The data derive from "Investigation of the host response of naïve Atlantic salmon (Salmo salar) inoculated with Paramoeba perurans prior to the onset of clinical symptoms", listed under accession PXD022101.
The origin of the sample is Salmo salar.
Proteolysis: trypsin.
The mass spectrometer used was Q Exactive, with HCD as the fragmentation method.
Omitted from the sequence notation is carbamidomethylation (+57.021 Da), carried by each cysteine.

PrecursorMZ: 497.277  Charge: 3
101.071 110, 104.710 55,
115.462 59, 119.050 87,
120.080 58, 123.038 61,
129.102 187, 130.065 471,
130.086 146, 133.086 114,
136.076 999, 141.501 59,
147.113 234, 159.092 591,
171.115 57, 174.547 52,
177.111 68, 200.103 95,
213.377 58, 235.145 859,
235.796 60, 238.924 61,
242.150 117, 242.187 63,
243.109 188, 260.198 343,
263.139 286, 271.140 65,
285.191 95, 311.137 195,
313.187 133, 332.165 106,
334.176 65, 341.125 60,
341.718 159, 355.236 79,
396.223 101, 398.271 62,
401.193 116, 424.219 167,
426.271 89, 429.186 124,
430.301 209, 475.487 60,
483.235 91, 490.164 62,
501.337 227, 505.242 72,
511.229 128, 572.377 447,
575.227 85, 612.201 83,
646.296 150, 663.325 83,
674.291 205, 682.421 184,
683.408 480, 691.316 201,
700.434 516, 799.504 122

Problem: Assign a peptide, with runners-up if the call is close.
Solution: YVAGNWVQAAGLLK
Estimated probability: 99%

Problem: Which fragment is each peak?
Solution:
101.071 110 imm(Q), 104.710 55 ?,
115.462 59 ?, 119.050 87 ?,
120.080 58 ?, 123.038 61 ?,
129.102 187 y1-H2O, 130.065 471 ?,
130.086 146 y1-NH3, 133.086 114 ?,
136.076 999 imm(Y), 141.501 59 ?,
147.113 234 y1, 159.092 591 imm(W),
171.115 57 ?, 174.547 52 ?,
177.111 68 ?, 200.103 95 internal QA,
213.377 58 ?, 235.145 859 a2,
235.796 60 ?, 238.924 61 ?,
242.150 117 internal AGL, 242.187 63 y2-H2O,
243.109 188 internal AGN, 260.198 343 y2,
263.139 286 b2, 271.140 65 internal QAA,
285.191 95 ?, 311.137 195 ?,
313.187 133 internal AAGL, 332.165 106 ?,
334.176 65 b3, 341.125 60 ?,
341.718 159 ?, 355.236 79 internal AGLL,
396.223 101 ?, 398.271 62 ?,
401.193 116 ?, 424.219 167 ?,
426.271 89 ?, 429.186 124 internal AGNW,
430.301 209 y4, 475.487 60 ?,
483.235 91 ?, 490.164 62 ?,
501.337 227 y5, 505.242 72 b5,
511.229 128 ?, 572.377 447 y6,
575.227 85 ?, 612.201 83 ?,
646.296 150 ?, 663.325 83 a6,
674.291 205 b6-NH3, 682.421 184 ?,
683.408 480 y7-NH3, 691.316 201 b6,
700.434 516 y7, 799.504 122 y8

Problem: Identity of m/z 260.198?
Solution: For m/z 260.198, the assignment is y2: the last 2 residues (LK), charge 1+.

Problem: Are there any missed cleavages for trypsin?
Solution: Missed cleavages: none.

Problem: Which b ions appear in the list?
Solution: b2, b3, b5 and b6.

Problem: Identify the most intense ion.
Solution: The peak at m/z 136.076 is assigned to imm(Y), which represents the immonium ion of tyrosine.